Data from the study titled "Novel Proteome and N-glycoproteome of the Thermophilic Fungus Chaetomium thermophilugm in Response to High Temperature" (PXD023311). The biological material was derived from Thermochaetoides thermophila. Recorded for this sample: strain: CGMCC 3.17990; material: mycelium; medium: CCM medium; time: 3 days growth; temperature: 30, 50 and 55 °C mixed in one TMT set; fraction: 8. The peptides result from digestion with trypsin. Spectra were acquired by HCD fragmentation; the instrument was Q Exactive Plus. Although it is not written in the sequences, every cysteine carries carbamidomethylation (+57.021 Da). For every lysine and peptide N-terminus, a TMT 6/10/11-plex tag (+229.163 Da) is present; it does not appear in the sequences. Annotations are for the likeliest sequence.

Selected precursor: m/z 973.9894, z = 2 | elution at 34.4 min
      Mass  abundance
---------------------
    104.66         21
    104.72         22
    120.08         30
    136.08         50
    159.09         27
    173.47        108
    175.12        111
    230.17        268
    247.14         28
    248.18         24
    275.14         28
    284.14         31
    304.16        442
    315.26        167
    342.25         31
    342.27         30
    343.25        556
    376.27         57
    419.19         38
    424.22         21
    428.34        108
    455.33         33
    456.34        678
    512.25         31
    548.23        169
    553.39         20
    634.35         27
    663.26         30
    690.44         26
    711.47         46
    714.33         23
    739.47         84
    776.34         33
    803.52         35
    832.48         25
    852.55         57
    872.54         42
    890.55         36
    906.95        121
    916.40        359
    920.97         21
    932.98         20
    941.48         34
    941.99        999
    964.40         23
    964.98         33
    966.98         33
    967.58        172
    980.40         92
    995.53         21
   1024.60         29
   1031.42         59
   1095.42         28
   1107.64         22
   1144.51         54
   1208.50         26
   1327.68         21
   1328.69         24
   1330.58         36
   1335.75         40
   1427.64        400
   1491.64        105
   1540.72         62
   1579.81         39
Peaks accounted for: 159.09 [imm(W)] | 175.12 [y1] | 230.17 [whole tag] | 284.14 [PW internal] | 304.16 [y2] | 315.26 [a1] | 343.25 [b1] | 419.19 [y3] | 428.34 [a2] | 456.34 [b2] | 512.25 [PWLD internal] | 548.23 [y4] | 553.39 [b3] | 663.26 [y5] | 711.47 [a4] | 739.47 [b4] | 776.34 [y6] | 852.55 [b5] | 916.40 [y8-64] | 941.99 [precursor-64^2] | 964.98 [precursor-18^2] | 967.58 [b6] | 980.40 [y8] | 1024.60 [b7] | 1031.42 [y9-64] | 1095.42 [y9] | 1107.64 [b8-64] | 1144.51 [y10-64] | 1208.50 [y10] | 1335.75 [b10-64] | 1427.64 [y12-64] | 1491.64 [y12] | 1540.72 [y13-64] | 1579.81 [b12-64]
Call: LLPWLDGM[Oxidation]LDEDER
Confidence: 99%
Mods: oxidation on M8
Formula: C83[13C]4H136N19[15N]O28S
Monoisotopic mass: 1945.9658 Da
Error: -0.8 ppm
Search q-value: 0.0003
From protein: Fructose-bisphosphate aldolase (CTHT_0050360, G0SD09)
Organism: Chaetomium thermophilum
Neutral mass: 1945.964 Da
Residues the ladder does not order: none